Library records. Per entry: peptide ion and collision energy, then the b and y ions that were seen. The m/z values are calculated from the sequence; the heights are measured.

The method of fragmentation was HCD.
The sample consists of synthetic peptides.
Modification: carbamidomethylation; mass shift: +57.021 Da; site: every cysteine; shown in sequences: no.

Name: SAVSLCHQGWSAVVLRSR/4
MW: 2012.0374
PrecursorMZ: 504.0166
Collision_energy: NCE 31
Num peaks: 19
159.076 23 b2
175.119 8 y1
258.145 6 b3
345.177 2 b4
420.239 3 y11 3+
444.275 4 y8 2+
465.925 10 y12 3+
519.269 24 y13 3+
537.314 4 y9 2+
556.963 19 y14 3+
565.825 21 y10 2+
585.974 100 y15 3+
618.997 57 y16 3+
629.854 24 y11 2+
642.676 5 y17 3+
698.384 26 y12 2+
778.399 17 y13 2+
834.941 6 y14 2+
878.457 5 y15 2+

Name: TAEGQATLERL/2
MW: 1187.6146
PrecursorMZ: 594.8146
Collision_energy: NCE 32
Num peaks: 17
132.102 2 y1
173.092 67 b2
288.203 12 y2
302.135 16 b3
359.156 5 b4
415.740 1 y7 2+
417.246 15 y3
487.215 4 b5
530.330 27 y4
544.291 1 y10 2+
558.252 2 b6
631.377 60 y5
702.414 78 y6
830.473 25 y7
887.495 100 y8
1016.537 74 y9
1087.574 6 y10

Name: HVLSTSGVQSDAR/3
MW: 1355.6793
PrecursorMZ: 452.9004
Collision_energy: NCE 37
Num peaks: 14
175.119 20 y1
224.611 1 y4 2+
237.135 36 b2
246.156 100 y2
350.219 17 b3
361.183 10 y3
437.251 7 b4
448.215 21 y4
538.298 3 b5
576.274 43 y5
675.342 3 y6
682.352 18 b7
732.363 5 y7
819.396 2 y8

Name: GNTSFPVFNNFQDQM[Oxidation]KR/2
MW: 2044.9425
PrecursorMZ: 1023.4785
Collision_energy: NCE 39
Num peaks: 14
172.072 97 b2
175.119 100 y1
273.119 41 b3
303.214 34 y2
360.151 17 b4
578.308 24 y4
672.312 9 y10 2+
693.335 16 y5
821.393 13 y6
968.462 11 y7
1082.505 7 y8
1196.548 9 y9
1343.616 11 y10
1539.737 11 y12

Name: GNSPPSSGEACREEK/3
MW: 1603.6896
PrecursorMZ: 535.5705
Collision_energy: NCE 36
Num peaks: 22
147.113 6 y1
172.072 30 b2
259.104 10 b3
276.155 5 y2
396.687 2 y6 2+
405.198 1 y3
461.208 1 y7 2+
489.719 4 y8 2+
533.235 13 y9 2+
576.751 25 y10 2+
600.757 5 b12 2+
625.278 100 y11 2+
673.804 59 y12 2+
717.320 5 y13 2+
721.330 5 y5
774.341 2 y14 2+
792.367 12 y6
921.409 3 y7
978.431 10 y8
1065.463 14 y9
1152.495 21 y10
1249.548 19 y11

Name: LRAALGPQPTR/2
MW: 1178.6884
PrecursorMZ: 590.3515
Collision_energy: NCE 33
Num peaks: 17
175.119 98 y1
270.192 25 b2
276.167 6 y2
340.216 6 b7 2+
341.230 8 b3
373.219 32 y3
412.267 9 b4
525.351 18 b5
533.809 17 y10 2+
582.372 37 b6
598.331 29 y5
655.352 68 y6
768.436 34 y7
807.484 100 b8
839.473 34 y8
910.510 85 y9
1005.584 18 b10

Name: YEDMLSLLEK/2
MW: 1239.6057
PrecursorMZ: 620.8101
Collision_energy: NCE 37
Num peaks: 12
147.113 45 y1
276.155 56 y2
293.113 80 b2
389.239 81 y3
408.140 100 b3
502.324 41 y4
539.181 2 b4
589.356 85 y5
702.440 54 y6
833.480 26 y7
948.507 80 y8
1077.550 26 y9

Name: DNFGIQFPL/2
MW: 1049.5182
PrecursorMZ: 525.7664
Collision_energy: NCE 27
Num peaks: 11
132.102 17 y1
229.155 100 y2
230.077 20 b2
376.223 22 y3
377.146 5 b3
434.167 12 b4
504.282 4 y4
547.251 7 b5
675.310 8 b6
821.456 3 y7
822.378 10 b7

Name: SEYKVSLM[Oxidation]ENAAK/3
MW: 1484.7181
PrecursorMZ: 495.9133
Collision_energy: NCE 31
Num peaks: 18
147.113 46 y1
217.082 83 b2
218.150 19 y2
289.187 18 y3
340.158 8 y6 2+
396.700 12 y7 2+
403.230 26 y4
532.273 46 y5
553.797 47 y10 2+
607.309 12 b5
635.329 84 y11 2+
679.308 53 y6
694.341 32 b6
699.850 7 y12 2+
792.392 27 y7
807.425 7 b7
879.424 87 y8
978.492 100 y9